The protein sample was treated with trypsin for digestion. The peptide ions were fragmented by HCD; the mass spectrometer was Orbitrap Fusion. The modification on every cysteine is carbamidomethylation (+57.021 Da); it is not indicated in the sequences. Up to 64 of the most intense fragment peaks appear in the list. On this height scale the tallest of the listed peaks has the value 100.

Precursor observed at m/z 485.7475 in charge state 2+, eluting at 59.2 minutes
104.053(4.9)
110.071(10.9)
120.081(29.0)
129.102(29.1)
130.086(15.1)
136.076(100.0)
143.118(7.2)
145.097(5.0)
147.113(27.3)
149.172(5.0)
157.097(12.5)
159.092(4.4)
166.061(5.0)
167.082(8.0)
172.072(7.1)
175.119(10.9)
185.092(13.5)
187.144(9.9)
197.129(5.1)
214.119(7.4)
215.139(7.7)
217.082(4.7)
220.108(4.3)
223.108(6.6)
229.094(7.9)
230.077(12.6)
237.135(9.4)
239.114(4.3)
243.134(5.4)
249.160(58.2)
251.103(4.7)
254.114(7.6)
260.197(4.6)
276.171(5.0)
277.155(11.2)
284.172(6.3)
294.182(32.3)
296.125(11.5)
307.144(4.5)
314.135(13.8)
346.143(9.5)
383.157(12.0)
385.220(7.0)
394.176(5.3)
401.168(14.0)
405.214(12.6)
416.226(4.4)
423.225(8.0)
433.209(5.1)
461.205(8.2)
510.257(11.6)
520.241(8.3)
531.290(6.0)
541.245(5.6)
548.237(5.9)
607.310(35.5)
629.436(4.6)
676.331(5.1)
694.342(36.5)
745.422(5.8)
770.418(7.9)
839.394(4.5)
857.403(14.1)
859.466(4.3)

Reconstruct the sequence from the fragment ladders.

Charge 2+ and m/z 485.7475 put the neutral mass of the precursor at 969.480 Da.

y ladder, read from the C-terminal end, beginning with water plus a proton (19.018):
y1 147.113: +128.095 = K
y2 294.182: +147.069 = F
y3 423.225: +129.043 = E
y4 510.257: +87.032 = S
y5 607.310: +97.053 = P
y6 694.342: +87.032 = S
y7 857.403: +163.061 = Y
What is left from the last y ion to MH+: 113.08 = L/I

Peptide match IYSPSEFK; calc. mass 969.481 Da. Note that the steps do not separate L from I.

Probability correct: 99%
Matched peaks: 120.081 imm F; 129.102 y1-H2O; 130.086 y1-NH3; 136.076 imm Y; 147.113 y1; 157.097 int(SP-CO); 167.082 int(SP-H2O); 185.092 int(SP); 217.082 int(SE); 223.108 int(YS-CO); 249.160 a2; 251.103 int(YS); 276.171 y2-H2O; 277.155 b2; 294.182 y2; 296.125 int(PSE-H2O); 314.135 int(PSE); 401.168 int(SPSE); 405.214 y3-H2O; 423.225 y3; 461.205 int(PSEF); 510.257 y4; 607.310 y5; 676.331 y6-H2O; 694.342 y6; 839.394 y7-H2O; 857.403 y7